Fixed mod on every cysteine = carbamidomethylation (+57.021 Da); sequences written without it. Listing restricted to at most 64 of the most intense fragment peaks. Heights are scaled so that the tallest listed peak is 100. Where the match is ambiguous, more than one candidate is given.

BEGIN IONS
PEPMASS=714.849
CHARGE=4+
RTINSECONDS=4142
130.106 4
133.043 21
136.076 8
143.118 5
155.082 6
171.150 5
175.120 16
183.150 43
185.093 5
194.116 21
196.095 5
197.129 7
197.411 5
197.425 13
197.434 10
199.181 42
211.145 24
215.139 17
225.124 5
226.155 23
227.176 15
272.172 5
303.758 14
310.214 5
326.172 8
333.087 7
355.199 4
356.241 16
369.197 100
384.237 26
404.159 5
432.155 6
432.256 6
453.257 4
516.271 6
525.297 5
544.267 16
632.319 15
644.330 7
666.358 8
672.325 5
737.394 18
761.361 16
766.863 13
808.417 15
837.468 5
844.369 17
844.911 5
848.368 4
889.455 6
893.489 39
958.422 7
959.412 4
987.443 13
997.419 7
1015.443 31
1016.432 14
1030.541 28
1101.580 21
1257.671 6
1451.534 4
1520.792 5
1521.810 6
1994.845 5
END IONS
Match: RGGICQGDGGGPLVCDGVAHGVASFSLGR
Conf.: 0.99
Mods: only the fixed ones
Elemental formula: C118H190N40O39S2
Theoretical neutral mass: 2855.3555 Da
Intensity explained: 60%
Backbone bonds with an ion: 15 of 28
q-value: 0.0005
Protein: Azurocidin (AZU1, A0A3Q2HZX9)
Protein positions: 192-220
Organism: Equus caballus
Neutral mass: 2855.367 Da
Fragment ions:
133.04 imm C(cam)
155.08 internal GP
175.12 y1
183.15 internal PL-CO
211.15 internal PL
310.21 internal PLV
333.09 internal CDG
356.24 a4
369.20 y7^2
384.24 b4
432.16 internal VCDG
432.26 y4
516.27 a5
544.27 b5
644.33 a6
666.36 y6
672.33 b6
737.39 y7
766.86 y15^2
844.37 b8
893.49 y9
958.42 b10
987.44 a11
997.42 b11-H2O
1015.44 b11
1030.54 y10
1101.58 y11
1257.67 y13

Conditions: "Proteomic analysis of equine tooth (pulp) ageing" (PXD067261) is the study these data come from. Origin (species): Equus caballus. Sample details: material: dental pulp of cheek tooth; extract: guanidine hydrochloride extract. Protease used: trypsin. Data acquired on Q Exactive HF.